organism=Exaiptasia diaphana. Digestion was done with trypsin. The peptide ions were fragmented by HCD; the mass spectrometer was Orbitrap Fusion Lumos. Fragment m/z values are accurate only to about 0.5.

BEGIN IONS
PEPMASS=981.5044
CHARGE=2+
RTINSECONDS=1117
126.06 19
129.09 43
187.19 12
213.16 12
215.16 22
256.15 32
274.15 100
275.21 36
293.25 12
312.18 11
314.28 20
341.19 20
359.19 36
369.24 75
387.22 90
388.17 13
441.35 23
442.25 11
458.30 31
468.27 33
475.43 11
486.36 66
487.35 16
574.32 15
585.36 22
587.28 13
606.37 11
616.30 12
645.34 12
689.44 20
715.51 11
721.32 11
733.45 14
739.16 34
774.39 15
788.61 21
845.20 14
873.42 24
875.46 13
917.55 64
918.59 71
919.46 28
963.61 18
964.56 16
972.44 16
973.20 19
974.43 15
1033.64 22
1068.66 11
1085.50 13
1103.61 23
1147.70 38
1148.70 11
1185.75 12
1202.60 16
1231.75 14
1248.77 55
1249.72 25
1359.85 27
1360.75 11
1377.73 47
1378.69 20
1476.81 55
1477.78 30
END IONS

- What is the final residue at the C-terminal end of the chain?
  Lysine [K].

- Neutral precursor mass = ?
  A neutral mass of 1960.994 Da follows from (m/z − 1.00728) × 2.

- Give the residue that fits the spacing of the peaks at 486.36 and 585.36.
  The spacing comes out at 99.00. That corresponds to valine (V), residue mass 99.07.

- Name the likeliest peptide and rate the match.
  GDTLVVETNDGKEETVKK
Confidence: 99%

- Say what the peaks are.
  129.09,y1-H2O
256.15,b3-H2O
274.15,b3
369.24,b4-H2O
387.22,b4
388.17,b4 isotope
458.30,a5 or y4-NH3
468.27,b5-H2O
475.43,y4
486.36,b5
487.35,b5 isotope
574.32,y10²⁺
585.36,b6
689.44,y12²⁺
715.51,y6-H2O
733.45,y6
739.16,y13²⁺
788.61,y14²⁺
845.20,y15²⁺
918.59,y8
919.46,y8 isotope
972.44,precursor-H2O²⁺
1033.64,y9
1147.70,y10
1148.70,y10 isotope
1231.75,y11-NH3
1248.77,y11
1249.72,y11 isotope
1377.73,y12
1378.69,y12 isotope
1476.81,y13
1477.78,y13 isotope

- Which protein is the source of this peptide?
  Myosin heavy chain (A0A913XA98), residues 50 to 67; number of other genes with the same peptide: 1.